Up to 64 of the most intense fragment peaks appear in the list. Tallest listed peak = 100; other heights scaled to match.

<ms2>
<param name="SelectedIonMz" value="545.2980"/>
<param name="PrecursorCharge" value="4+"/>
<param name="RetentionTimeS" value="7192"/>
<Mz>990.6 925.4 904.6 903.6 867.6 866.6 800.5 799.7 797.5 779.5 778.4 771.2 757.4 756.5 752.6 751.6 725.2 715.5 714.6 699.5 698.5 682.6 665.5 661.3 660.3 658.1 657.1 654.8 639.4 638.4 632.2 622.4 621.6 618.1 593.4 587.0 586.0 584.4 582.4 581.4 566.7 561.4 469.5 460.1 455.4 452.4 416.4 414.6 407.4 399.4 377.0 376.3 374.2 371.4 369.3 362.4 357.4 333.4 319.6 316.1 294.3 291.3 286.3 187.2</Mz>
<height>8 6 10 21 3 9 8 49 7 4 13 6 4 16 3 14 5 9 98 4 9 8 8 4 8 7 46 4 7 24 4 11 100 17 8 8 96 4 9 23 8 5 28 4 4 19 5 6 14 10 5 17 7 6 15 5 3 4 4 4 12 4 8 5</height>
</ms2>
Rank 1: RPDIVGLDAAILM(+15.99)HPMVWK - 0.95
Elemental formula: C99H160N26O25S2
Error: +6.4 ppm
Intensity explained: 66%
Backbone bonds with an ion: 12 of 18
From protein: Glycine--tRNA ligase (glyQS, Q6MNT9)
Protein positions: 60-78
Neutral mass: 2177.163 Da
Order not fixed by the main ion series: R1-D3, I4-V5, P15-V17, W18-K19
Matched peaks: 291.3 = b5++ | 333.4 = y2+ | 369.3 = b3+ | 376.3 = b7++ | 399.4 = y6++ | 469.5 = b9++ | 561.4 = b11++ | 581.4 = b5+ | 582.4 = b5+ 13C | 586.0 = y9++ | 618.1 = b12++ | 621.6 = y10++ | 638.4 = b6+ | 639.4 = b6+ 13C | 657.1 = y11++ | 660.3 = y5+ | 661.3 = y5+ 13C | 682.6 = b13-H2O++ | 714.6 = y12++ | 771.2 = y13++ | 797.5 = y6+ | 799.7 = y14++ | 866.6 = b8+ | 867.6 = b8+ 13C

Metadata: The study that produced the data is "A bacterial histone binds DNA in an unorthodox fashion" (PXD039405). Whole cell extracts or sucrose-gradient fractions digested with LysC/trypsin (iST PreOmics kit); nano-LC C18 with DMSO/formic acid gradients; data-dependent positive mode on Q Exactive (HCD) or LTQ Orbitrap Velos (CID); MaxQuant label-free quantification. Protease: trypsin. The experiment used CID for fragmentation. Fragment masses are of low resolution, good to about 0.5 m/z.